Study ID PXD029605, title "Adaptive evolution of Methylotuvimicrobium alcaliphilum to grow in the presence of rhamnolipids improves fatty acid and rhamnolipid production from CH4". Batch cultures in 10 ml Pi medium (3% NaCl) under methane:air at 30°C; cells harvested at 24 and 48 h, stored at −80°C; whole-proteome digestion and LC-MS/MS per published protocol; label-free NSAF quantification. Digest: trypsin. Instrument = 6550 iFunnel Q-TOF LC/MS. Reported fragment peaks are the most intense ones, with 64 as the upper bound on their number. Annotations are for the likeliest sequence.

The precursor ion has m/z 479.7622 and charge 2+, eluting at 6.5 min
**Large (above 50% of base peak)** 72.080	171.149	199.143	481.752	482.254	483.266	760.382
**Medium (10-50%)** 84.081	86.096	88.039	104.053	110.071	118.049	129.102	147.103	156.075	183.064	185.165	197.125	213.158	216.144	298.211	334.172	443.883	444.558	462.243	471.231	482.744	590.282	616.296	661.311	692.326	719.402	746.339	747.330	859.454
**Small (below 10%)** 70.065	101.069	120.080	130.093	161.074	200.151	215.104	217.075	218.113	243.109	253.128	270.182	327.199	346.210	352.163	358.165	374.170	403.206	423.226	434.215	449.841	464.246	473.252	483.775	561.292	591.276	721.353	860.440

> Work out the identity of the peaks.
171.149 is a2, 72.080 is imm(V), 760.382 is y7, 199.143 is b2, 661.311 is y6, 84.081 is imm(K-17), 298.211 is b3, 129.102 is y1-18, 88.039 is imm(D), 590.282 is y5, 859.454 is y8, 101.069 is imm(Q), 346.210 is y3, 270.182 is internal VVA

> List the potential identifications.
VVVAEDAQK, probability 0.99